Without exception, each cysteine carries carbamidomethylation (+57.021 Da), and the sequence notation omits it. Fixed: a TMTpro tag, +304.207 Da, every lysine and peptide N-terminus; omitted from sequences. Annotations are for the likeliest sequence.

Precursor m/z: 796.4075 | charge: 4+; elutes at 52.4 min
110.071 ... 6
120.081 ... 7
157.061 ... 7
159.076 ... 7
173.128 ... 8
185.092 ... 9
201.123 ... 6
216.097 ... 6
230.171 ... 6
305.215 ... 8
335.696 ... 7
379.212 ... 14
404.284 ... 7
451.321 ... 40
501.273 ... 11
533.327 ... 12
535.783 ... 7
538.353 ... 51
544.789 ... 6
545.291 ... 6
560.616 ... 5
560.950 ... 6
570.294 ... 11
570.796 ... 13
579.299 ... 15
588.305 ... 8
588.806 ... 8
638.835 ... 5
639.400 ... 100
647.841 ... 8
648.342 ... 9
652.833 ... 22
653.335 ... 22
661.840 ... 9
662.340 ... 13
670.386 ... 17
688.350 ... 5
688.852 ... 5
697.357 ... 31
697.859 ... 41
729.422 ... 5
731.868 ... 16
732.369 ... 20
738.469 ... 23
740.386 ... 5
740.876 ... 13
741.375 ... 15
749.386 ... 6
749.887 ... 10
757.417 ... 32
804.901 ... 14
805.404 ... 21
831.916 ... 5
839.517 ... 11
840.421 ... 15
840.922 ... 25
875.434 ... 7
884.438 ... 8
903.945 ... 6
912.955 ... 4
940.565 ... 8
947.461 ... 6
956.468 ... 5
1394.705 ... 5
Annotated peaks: 110.07 = imm. H, 120.08 = imm. F, 159.08 = int. AS, 173.13 = int. TV-CO, 185.09 = int. SP, 201.12 = int. TV, 216.10 = int. SQ, 305.22 = intact tag, 335.70 = b3++, 379.21 = b4++, 404.28 = b1, 451.32 = y1, 501.27 = b6++, 533.33 = b2, 535.78 = b7-H2O++, 538.35 = y2, 544.79 = b7++, 545.29 = b7++ 13C, 579.30 = b8-H2O++, 588.31 = b8++, 588.81 = b8++ 13C, 639.40 = y3, 652.83 = b9-H2O++, 653.34 = b9-H2O++ 13C, 661.84 = b9++, 662.34 = b9++ 13C, 670.39 = b3, 688.35 = b10-H2O++, 688.85 = b10-H2O++ 13C, 697.36 = b10++, 697.86 = b10++ 13C, 729.42 = a4, 731.87 = b11-H2O++, 732.37 = b11-H2O++ 13C, 738.47 = y4, 740.88 = b11++, 741.38 = b11++ 13C, 757.42 = b4, 804.90 = b12++, 805.40 = b12++ 13C, 831.92 = b13-NH3++, 839.52 = y5, 840.42 = b13++, 840.92 = b13++ 13C, 875.43 = b14-NH3++, 940.57 = y6, 947.46 = b16-NH3++
Matches:
1. VEHSPFSSFASQASGSSSSATTVTSK, 99%
Mods: only the fixed ones
Error: -0.5 ppm
Bonds covered: 18 of 25
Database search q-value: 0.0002
From protein: Lysine-specific demethylase 3B (KDM3B, Q7LBC6)
Organism: Homo sapiens
Observed mass: 3181.601 Da

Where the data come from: The sample analysed here came from Homo sapiens. Experimental condition: material: cells. Protease used: trypsin. Ions fragmented via HCD.